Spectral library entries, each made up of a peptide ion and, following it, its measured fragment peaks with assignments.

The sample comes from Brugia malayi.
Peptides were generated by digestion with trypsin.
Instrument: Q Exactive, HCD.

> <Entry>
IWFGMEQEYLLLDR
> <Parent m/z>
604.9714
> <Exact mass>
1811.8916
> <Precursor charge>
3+
idx	mz	RelativeIntensity	Annotation
1	101.071	5	immonium Q
2	102.055	17	immonium E
3	104.053	13	immonium M
4	115.086	4
5	117.634	4
6	119.049	6
7	120.081	23	immonium F
8	129.065	6
9	130.065	5
10	132.081	5
11	136.075	100	immonium Y
12	140.874	4
13	141.102	30
14	158.092	13	y1-NH3
15	159.091	15	immonium W
16	164.089	4
17	175.118	54	y1
18	187.086	4
19	199.180	17	int LL-CO
20	227.175	5	int LL
21	240.097	14	int EQ-H2O
22	241.081	14
23	244.111	4
24	249.159	8
25	257.918	3
26	258.107	5	int EQ
27	265.117	4
28	269.921	3
29	272.175	15	a2
30	290.144	8	y2
31	300.169	24	b2
32	338.185	4
33	391.174	4	int WFG
34	396.732	5	y6²⁺
35	403.228	38	y3
36	465.577	5
37	516.277	6	y8-H2O²⁺
38	516.312	55	y4
39	551.285	3
40	558.857	4
41	629.396	40	y5
42	670.399	4
43	792.458	24	y6
44	921.500	6	y7
45	1021.436	6	b8
46	1128.629	4
47	1482.670	4
48	1509.147	4
49	1721.997	4
//
Confidence: 0.99

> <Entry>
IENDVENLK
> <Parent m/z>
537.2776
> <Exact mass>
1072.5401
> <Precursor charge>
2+
idx	mz	RelativeIntensity	Annotation
1	101.071	3
2	102.055	23	immonium E
3	104.053	6
4	110.071	10
5	116.070	3
6	120.080	11
7	129.066	6
8	129.102	27	y1-H2O
9	130.086	19	y1-NH3
10	136.075	14
11	141.065	5
12	141.102	5
13	143.117	8
14	147.112	31	y1
15	149.074	3
16	152.070	4
17	155.117	4
18	157.060	4
19	158.092	6
20	167.044	3
21	169.096	3
22	170.117	4
23	171.112	3
24	173.128	5
25	175.118	10
26	177.122	3
27	181.060	9
28	183.112	5
29	184.071	6
30	185.055	4
31	185.164	3
32	187.107	12	int DV-CO
33	187.144	4
34	197.127	8
35	198.087	3
36	199.071	5
37	200.139	13	int NL-CO
38	201.123	6	int VE-CO
39	202.081	6	int ND-CO
40	207.112	3
41	208.071	3
42	209.055	4
43	215.102	5	int DV
44	215.138	97	a2
45	216.097	3	int EN-CO
46	216.133	3
47	226.081	30	int EN-H2O
48	227.065	4
49	228.134	6	int NL
50	229.117	10	int VE
51	230.076	32	int ND
52	238.118	3
53	243.133	58	b2
54	244.092	14	int EN
55	260.196	21	y2
56	266.112	5
57	270.108	4
58	284.123	5
59	292.077	3
60	292.128	4
61	294.107	4
62	294.143	4
63	301.150	4
64	311.135	3
65	312.118	4
66	324.080	8
67	329.144	19	int NDV
68	341.108	18	int END-H2O
69	343.160	9	int VEN
70	344.143	6	int DVE
71	355.160	3
72	357.175	5	b3
73	357.212	9	y3-NH3
74	359.117	7	int END
75	374.238	18	y3
76	377.144	8
77	395.155	11
78	412.180	8
79	413.164	4
80	423.149	3
81	440.175	7
82	458.187	9	int ENDV
83	468.244	6
84	472.199	3	b4
85	485.270	14	y4-H2O
86	503.280	28	y4
87	528.763	4	parent-NH3²⁺
88	547.249	4
89	571.270	3	b5
90	572.227	3
91	602.348	21	y5
92	668.285	3
93	678.288	3
94	685.312	4
95	717.374	19	y6
96	814.393	8	y7-NH3
97	831.417	100	y7
98	942.450	10	y8-H2O
99	943.438	8	y8-NH3
100	960.459	40	y8
//
Confidence: 0.99